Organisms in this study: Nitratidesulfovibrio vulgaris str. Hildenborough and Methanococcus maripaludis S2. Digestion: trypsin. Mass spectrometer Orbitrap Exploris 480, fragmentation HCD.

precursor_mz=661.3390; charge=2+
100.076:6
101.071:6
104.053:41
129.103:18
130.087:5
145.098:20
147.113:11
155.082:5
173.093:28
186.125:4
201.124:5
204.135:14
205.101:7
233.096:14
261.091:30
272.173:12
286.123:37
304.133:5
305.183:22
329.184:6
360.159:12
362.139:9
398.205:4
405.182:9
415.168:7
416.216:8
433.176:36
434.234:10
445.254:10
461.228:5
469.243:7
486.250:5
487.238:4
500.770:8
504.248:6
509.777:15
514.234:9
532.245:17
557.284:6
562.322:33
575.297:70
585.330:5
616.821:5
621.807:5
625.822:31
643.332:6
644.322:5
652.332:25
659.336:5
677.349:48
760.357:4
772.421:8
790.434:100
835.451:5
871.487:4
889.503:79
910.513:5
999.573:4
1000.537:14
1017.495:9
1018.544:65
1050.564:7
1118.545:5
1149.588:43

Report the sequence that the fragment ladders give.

The precursor ion (m/z 661.3390, charge 2+) has a neutral mass of 1320.663 Da.

For the y series, read from the C-terminus and start from water plus a proton (19.018):
y1 147.113: +128.095 = K
y2 204.135: +57.022 = G
y3 305.183: +101.048 = T
y5 562.322: +257.139 = possibly E + K, or R + T (order not shown)
y6 677.349: +115.027 = D
y7 790.434: +113.085 = L/I
y8 889.503: +99.069 = V
y9 1018.544: +129.041 = E
y10 1149.588: +131.044 = M
Mass difference, last y ion to MH+: 172.08 = possibly A + T (order not shown)

The b series is read from the N-terminus and starts from a proton (1.007):
b2 173.093: +172.086 = possibly A + T (order not shown)
b3 304.133: +131.040 = M
b4 433.176: +129.043 = E
b5 532.245: +99.069 = V
b7 760.357: +228.112 = possibly D + L/I, or E + V, or M + P (order not shown)
b9 1017.495: +257.138 = possibly E + K, or R + T (order not shown)
b10 1118.545: +101.050 = T
Remainder from the last b ion to MH+ minus water: 185.12 = possibly G + K (order not shown)

So far the sequence reads (172.086 Da)MEVLD(257.138 Da)TGK, with masses in place of the unread parts. Read L as L or I.

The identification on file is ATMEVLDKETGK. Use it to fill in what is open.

172.086: AT, 172.085 by calculation
257.138: KE, 257.138 by calculation
Peptide mass: 1320.660 Da (calculated).

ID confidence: 99%
Explained peaks: M immonium (104.053), y1-H2O (129.103), y1-NH3 (130.087), a2 (145.098), y1 (147.113), b2-H2O (155.082), b2 (173.093), y2-H2O (186.125), y2 (204.135), TM-CO internal (205.101), TM internal (233.096), ME internal (261.091), b3-H2O (286.123), b3 (304.133), y3 (305.183), MEV internal (360.159), TME internal (362.139), a4 (405.182), b4-H2O (415.168), y4-H2O (416.216), b4 (433.176), y8^2+ (445.254), y9-H2O^2+ (500.770), a5 (504.248), y9^2+ (509.777), b5-H2O (514.234), b5 (532.245), y5 (562.322), y10^2+ (575.297), y11-H2O^2+ (616.821), y11^2+ (625.822), precursor-H2O^2+ (652.332), y6-H2O (659.336), y6 (677.349), b7 (760.357), y7-H2O (772.421), y7 (790.434), y8-H2O (871.487), y8 (889.503), y9-H2O (1000.537), b9 (1017.495), y9 (1018.544), b10 (1118.545), y10 (1149.588)